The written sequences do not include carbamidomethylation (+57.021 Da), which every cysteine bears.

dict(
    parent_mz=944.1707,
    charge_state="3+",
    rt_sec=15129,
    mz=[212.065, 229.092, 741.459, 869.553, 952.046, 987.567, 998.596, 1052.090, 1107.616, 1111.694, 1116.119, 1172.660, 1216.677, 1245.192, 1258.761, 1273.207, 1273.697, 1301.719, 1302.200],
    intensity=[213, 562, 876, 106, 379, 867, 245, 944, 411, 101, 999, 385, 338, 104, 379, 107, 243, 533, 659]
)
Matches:
- NNGGGSLQEATELTSLFIEKGPTVLVR (strong, 90%)
Precursor mass error: +1.1 ppm
From protein: Tail-specific protease prc (prc, Q88M55)
Protein's organism: Pseudomonas putida
Matched peaks:
741.459: y(7)
869.553: y(8)
998.596: y(9)
1111.694: y(10)
1258.761: y(11)
952.046: y(17)^2+
987.567: y(18)^2+
1052.090: y(19)^2+
1116.119: y(20)^2+
1172.660: y(21)^2+
1273.207: y(24)^2+
1301.719: y(25)^2+
229.092: b(2)
1107.616: y(20)-NH3^2+
212.065: b(2)-NH3

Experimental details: The sample derives from Pseudomonas putida KT2440. Experimental condition: strain: PaW85 (KT2440 isogenic); material: whole cells; genotype: wild type; medium: M9 glucose + casamino acids; time: mid-log phase. The peptides come from proteins digested with trypsin. The experiment used LTQ Orbitrap XL as its mass spectrometer.